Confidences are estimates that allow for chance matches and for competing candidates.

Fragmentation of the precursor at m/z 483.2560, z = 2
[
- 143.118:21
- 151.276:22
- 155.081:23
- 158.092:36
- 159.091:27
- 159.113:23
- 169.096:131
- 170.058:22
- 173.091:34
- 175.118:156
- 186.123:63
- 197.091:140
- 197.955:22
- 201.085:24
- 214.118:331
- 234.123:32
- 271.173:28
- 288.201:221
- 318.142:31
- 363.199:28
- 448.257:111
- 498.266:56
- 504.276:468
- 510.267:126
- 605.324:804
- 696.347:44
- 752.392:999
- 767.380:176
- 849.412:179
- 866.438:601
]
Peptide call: VNFTSELR
Conf.: 0.99
Mods: none; Chemical formula: C42H68N12O14; Calculated monoisotopic mass: 964.4978 Da; Share of listed intensity explained: 81%; Bonds covered: 6 of 7; Protein's organism: Homo sapiens; Observed mass: 964.497 Da; Termini: one end was not made by the enzyme; Order not shown by the fragments: S5-E6
Ions assigned:
175.118  y1 +R
288.201  y2 +L
504.276  y4 +SE
605.324  y5 +T
752.392  y6 +F
866.438  y7 +N
214.118  b2 +VN
158.092  y1-NH3
271.173  y2-NH3
849.412  y7-NH3
197.091  b2-NH3
186.123  a2

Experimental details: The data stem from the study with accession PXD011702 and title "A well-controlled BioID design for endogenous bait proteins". The sample derives from Homo sapiens. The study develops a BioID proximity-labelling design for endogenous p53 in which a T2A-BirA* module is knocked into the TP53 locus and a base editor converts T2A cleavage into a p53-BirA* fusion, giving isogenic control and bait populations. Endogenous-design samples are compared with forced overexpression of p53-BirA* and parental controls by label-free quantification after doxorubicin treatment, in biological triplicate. The sample: strain: HCT116; material: cells; treatment: doxorubicin and biotin; dose: doxorubicin 1 µM; biotin 50 µM; time: 24 h; medium: McCoy's 5A with dialyzed FBS; extract: streptavidin enrichment of biotinylated proteins. The sample was digested using trypsin. The data come from Q Exactive. Fragments with a clear isotope pattern were recalculated as singly charged ions.